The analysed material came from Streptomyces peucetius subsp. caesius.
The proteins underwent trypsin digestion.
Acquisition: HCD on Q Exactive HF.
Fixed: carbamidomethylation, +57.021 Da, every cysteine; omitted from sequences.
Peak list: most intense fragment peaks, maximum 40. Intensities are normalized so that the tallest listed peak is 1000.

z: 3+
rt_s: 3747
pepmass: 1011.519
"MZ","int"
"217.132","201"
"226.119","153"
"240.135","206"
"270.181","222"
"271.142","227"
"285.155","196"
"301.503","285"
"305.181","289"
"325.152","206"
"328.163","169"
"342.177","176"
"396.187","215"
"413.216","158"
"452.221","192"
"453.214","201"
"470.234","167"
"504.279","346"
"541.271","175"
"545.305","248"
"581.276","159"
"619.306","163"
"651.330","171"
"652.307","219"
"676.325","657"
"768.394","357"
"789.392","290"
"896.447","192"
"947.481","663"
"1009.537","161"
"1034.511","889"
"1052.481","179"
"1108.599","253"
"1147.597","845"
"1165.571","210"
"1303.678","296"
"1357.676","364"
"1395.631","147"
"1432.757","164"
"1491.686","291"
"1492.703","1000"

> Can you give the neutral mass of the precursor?
The calculation (m/z − 1.00728) × 3 returns 3031.535 Da.

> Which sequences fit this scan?
- QAAAAGAGAVGAIVYNNTEGVLSGTLGDQASAK (0.99)

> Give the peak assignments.
270.18 internal GVL
271.14 b3
285.16 internal AAAA
305.18 y3
325.15 b4-NH3
342.18 b4
396.19 b5-NH3
413.22 b5
452.22 b6-H2O
453.21 b6-NH3
470.23 b6
504.28 y5
541.27 b7
581.28 b8-NH3
619.31 y6
651.33 b9-H2O
652.31 b9-NH3
676.33 y7
768.39 b10
896.45 b12
947.48 y10
1009.54 b13
1034.51 y11
1108.60 b14
1147.60 y12
1303.68 y14